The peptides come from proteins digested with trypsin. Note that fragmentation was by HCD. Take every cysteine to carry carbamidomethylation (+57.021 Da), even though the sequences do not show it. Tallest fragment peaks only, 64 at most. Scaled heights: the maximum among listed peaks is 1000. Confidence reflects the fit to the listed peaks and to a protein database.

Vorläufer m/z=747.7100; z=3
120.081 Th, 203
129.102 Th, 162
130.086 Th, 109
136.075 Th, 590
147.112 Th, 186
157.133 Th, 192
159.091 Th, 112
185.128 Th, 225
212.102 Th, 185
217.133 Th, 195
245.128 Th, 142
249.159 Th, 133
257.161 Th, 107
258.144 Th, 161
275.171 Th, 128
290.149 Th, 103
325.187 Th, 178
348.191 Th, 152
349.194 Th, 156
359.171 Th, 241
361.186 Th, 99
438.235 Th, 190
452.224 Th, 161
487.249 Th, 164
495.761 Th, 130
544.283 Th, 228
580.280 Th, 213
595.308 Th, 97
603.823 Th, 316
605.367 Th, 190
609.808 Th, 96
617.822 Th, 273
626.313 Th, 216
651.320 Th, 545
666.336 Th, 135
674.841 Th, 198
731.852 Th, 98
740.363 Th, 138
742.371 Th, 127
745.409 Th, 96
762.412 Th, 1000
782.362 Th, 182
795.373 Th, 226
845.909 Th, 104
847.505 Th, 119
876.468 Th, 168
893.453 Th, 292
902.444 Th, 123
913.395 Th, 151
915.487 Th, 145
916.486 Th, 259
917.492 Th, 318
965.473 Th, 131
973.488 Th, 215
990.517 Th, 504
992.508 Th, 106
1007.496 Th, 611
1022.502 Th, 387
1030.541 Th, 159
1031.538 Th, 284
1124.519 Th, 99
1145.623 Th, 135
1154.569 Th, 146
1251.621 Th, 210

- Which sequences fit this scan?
  LAERKFMNPFNMPNLYQK (confidence 0.90)

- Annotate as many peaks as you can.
  y1: 147.112
y2: 275.171
y3: 438.235
y6: 762.412
y7: 893.453
y8: 1007.496
y9: 1154.569
y10: 1251.621
y10++: 626.313
b2: 185.128
b7: 876.468
b8: 990.517
b8++: 495.761
b9++: 544.283
b10++: 617.822
b11++: 674.841
b12++: 740.363
b14++: 845.909
b15++: 902.444
y1-H2O: 129.102
y1-NH3: 130.086
y2-H2O: 257.161
y2-NH3: 258.144
b8-NH3: 973.488
b8-NH3++: 487.249
b11-NH3++: 666.336
b12-NH3++: 731.852
a2: 157.133
internal NP: 212.102
internal PF-CO: 217.133
internal PF: 245.128
internal PNL: 325.187
internal NPF: 359.171
imm(F): 120.081
imm(Y): 136.075

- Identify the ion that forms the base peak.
  m/z 762.412 is assigned as y6, that is, the last 6 residues (PNLYQK), charge 1+.